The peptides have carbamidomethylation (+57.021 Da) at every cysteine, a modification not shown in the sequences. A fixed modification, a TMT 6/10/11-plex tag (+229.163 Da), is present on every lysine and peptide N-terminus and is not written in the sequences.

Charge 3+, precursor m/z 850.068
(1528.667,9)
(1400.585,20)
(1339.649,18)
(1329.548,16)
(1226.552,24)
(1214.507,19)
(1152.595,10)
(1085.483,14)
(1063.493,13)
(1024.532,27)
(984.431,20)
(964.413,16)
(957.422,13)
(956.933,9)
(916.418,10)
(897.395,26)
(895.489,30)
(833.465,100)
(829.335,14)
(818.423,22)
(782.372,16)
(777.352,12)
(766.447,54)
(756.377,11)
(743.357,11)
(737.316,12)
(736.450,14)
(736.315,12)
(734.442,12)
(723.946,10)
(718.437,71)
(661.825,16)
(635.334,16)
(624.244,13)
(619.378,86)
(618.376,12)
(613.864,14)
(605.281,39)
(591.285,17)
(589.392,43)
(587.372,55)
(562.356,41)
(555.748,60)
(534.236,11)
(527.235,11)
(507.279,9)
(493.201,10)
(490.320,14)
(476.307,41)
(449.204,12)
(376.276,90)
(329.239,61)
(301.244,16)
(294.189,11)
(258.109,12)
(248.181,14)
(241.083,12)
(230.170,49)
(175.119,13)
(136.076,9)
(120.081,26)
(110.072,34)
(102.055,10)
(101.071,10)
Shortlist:
1) YYAECHGVIYVIDSTDEER, probability 0.99
PTMs: only the fixed ones | Calculated monoisotopic mass: 2547.1791 Da | Matched intensity: 23% | Cleavages seen: 10 of 18 | Protein match: ADP-ribosylation factor-related protein 1 (Arfrp1, Q63055) | Position in protein: 89-107 | Taxon: Rattus norvegicus | Observed mass: 2547.182 Da | Residues the ladder does not order: Y1-E4, I12-D13, S14-E18
Peak labels:
mz,ion
555.748,b7++
230.170,tag ion
605.281,b8++
110.072,H immonium
1226.552,y10
1339.649,y11
964.413,y8
661.825,b9++
1063.493,y9
175.119,y1
736.315,y6
527.235,b6++
756.377,b4
743.357,b10++
102.055,E immonium
916.418,b5
136.076,Y immonium

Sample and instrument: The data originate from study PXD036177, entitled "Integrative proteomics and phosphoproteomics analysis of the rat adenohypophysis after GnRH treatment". The sample under study is from Rattus norvegicus. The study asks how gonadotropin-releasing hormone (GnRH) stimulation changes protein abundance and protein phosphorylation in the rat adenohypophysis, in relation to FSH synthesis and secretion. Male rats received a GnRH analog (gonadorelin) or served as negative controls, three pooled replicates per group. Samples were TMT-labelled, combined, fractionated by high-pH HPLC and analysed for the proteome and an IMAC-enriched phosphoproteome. Conditions of this sample: material: adenohypophysis; multiplexed conditions: negative control and GnRH (gonadorelin) treated. Cleaved with trypsin. Acquired on Q Exactive HF with HCD.